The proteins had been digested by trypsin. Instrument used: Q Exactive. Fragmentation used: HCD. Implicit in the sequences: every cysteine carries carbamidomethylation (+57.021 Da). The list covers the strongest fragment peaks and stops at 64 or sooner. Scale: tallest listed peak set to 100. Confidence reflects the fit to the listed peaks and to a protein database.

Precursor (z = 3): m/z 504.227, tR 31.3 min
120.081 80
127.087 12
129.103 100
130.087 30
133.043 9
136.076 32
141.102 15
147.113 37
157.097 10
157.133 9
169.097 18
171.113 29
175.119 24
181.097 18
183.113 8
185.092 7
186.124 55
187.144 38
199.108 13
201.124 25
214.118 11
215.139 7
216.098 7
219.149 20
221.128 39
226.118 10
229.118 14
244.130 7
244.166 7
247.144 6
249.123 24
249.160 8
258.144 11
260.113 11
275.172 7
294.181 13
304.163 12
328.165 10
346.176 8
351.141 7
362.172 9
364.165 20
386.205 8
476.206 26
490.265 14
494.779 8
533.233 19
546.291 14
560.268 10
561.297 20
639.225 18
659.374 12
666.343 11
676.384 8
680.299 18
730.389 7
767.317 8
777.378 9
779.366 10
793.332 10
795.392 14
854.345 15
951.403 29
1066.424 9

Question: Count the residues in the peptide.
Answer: Peptide length = 13 residues.

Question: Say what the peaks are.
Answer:
y1 +K 147.113
y3 +GC 364.165
y5 +CD 639.225
y6 +K 767.317
y7 +S 854.345
y8 +P 951.403
y8++ 476.206
y9 +D 1066.424
b2 +PT 199.108
b3 +F 346.176
b5 +VD 560.268
y1-H2O 129.103
y1-NH3 130.087
b2-H2O 181.097
b3-H2O 328.165
a2 171.113
int(FVD) 362.172
imm(F) 120.081
imm(C(cam)) 133.043

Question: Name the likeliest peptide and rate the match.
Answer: PTFVDPSKCDGCK (99%)

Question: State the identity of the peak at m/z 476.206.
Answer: For m/z 476.206, the assignment is y8++: the last 8 residues (PSKCDGCK), charge 2+.

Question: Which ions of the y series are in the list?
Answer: y1, y3, y5, y6, y7, y8 and y9.